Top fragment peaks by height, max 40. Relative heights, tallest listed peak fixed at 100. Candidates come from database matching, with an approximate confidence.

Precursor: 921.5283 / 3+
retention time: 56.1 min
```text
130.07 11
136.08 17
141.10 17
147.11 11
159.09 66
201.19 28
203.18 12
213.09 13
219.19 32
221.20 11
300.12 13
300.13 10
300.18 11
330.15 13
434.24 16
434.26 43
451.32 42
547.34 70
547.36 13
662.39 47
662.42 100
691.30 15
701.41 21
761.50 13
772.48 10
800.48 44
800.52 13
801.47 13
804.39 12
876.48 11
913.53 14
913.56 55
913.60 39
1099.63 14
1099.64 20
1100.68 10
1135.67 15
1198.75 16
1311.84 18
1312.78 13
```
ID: [+304.2054]-ELPGVLWVLPDSYLDVPNK[+304.2054] [90%]
Modified residues: an iTRAQ 8-plex tag on the N-terminus and an iTRAQ 8-plex tag on K19 | Neutral mass: 2761.563 Da
Explained peaks: 136.08: imm. Y, 159.09: imm. W, 213.09: internal-PD, 300.12: internal-PDS, 434.26: b1, 451.32: y1, 547.34: b2, 662.42: y3, 701.41: b4, 800.48: b5, 913.56: b6, 1099.64: b7

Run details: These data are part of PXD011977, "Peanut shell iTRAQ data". The biological source of the sample is Arachis hypogaea. The protease used was trypsin. Acquired on TripleTOF 5600.